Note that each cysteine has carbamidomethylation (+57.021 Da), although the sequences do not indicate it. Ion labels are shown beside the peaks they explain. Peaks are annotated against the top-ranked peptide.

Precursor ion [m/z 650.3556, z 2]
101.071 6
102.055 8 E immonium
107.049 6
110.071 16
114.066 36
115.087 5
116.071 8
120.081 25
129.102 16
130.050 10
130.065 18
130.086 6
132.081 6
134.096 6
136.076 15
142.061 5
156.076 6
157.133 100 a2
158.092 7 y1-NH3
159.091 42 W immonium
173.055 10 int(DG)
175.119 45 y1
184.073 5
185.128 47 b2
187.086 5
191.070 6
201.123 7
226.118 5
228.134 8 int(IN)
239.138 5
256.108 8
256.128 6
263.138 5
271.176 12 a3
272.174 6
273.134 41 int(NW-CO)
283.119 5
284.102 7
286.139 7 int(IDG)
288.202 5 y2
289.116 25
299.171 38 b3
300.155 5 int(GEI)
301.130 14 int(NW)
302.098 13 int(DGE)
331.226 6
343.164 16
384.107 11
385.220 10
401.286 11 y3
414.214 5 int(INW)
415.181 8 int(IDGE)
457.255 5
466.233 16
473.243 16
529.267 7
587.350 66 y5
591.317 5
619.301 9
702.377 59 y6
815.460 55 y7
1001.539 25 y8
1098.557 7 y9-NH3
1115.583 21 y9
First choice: AINWIDGEILR
How sure: 0.99
Not ruled out: -
Formula: C59H94N16O17 | Matched intensity: 63% | Bonds covered: 8 of 10 | Protein: Pro-epidermal growth factor (Egf, P07522) | Residues: 123-133 | Species: Rattus norvegicus | Observed mass: 1298.697 Da | Cleavage: one end was not made by the enzyme | Residues the ladder does not order: A1-I2, G7-E8

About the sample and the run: Organism of origin: Rattus norvegicus. Experimental condition: method: nanoLC-MS/MS, data-dependent acquisition, label-free. Protease for the digest: trypsin.